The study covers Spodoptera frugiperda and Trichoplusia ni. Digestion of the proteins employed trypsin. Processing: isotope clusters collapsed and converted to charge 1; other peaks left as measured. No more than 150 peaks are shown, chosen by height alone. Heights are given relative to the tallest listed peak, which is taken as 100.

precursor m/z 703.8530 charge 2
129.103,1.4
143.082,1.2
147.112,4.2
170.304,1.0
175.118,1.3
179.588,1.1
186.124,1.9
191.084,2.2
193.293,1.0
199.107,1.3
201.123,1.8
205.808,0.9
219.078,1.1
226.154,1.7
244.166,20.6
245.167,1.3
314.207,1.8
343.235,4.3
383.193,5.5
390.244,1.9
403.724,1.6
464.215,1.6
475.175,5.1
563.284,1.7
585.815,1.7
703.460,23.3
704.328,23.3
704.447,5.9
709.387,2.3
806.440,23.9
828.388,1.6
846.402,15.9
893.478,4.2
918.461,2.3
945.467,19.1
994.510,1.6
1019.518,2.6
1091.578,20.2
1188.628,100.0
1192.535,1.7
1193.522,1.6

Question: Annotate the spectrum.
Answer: 147.112 -> y(1) +K | 244.166 -> y(2) +P | 343.235 -> y(3) +V | 709.387 -> y(7) | 806.440 -> y(8) +P | 403.724 -> y(8)(2+) | 893.478 -> y(9) +S | 994.510 -> y(10) +T | 1091.578 -> y(11) +P | 1188.628 -> y(12) +P | 219.078 -> b(2) +SM | 129.103 -> y(1)-H2O | 226.154 -> y(2)-H2O | 585.815 -> y(12)-H2O(2+) | 191.084 -> a(2) | 199.107 -> internal PT | 383.193 -> internal PPTS | 464.215 -> internal PPPGD | 563.284 -> internal PPPGDV | 245.167 -> y(2) isotope

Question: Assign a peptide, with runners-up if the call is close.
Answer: SMPPTSPPPGDVPK
Match confidence: 0.99
Alternative assignments: -

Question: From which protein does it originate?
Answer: LIM domain and actin-binding protein 1 isoform X1 (LOC113496135, A0A7E5VRU4, Trichoplusia ni), residues 445 to 458.

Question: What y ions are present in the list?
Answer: y1, y2, y3, y7, y8, y9, y10, y11 and y12.

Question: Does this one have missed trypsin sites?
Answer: No.